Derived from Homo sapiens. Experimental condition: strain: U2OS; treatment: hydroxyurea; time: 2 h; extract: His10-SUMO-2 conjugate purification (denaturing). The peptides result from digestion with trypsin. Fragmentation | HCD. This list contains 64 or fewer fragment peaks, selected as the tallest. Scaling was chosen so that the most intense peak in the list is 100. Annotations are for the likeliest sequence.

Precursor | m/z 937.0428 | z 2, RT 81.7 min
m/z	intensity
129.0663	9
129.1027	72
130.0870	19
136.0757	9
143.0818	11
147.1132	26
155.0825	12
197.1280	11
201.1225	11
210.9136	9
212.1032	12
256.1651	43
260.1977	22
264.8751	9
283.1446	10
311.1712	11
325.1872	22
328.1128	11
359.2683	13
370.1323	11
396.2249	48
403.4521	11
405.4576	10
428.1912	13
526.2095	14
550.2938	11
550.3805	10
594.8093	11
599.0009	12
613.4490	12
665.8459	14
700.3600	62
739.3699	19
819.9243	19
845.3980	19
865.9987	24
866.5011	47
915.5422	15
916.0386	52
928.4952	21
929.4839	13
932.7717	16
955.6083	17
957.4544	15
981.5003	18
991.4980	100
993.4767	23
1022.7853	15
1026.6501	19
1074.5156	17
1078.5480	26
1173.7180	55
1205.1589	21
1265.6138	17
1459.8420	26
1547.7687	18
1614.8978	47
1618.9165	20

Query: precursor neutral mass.
1872.071 Da, where the mass equals 2 times (m/z − 1.00728).

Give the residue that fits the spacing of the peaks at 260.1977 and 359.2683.
The separation is 99.0706, consistent with valine (V) at residue mass 99.0684.

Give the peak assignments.
y1 +K 147.1132, y2 +L 260.1977, y3 +V 359.2683, y9 955.6083, y10 +A 1026.6501, y11 +F 1173.7180, y14 +SQA 1459.8420, y17++ +LSA 865.9987, b1 +[Carbamyl]-V 143.0818, b2 +L 256.1651, b7 700.3600, b13++ 665.8459, y1-H2O 129.1027, y1-NH3 130.0870, b3-H2O 325.1872, b4-H2O 396.2249, y17++ M+1 866.5011

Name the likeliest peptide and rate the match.
[Carbamyl]-VLSASQAFAAQRGLAVLK - 0.90

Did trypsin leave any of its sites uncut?
After R12; 1 in total.

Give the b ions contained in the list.
b1, b2, b7 and b13.

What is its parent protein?
1-acyl-sn-glycerol-3-phosphate acyltransferase epsilon (AGPAT5, Q9NUQ2), residues 184 to 201.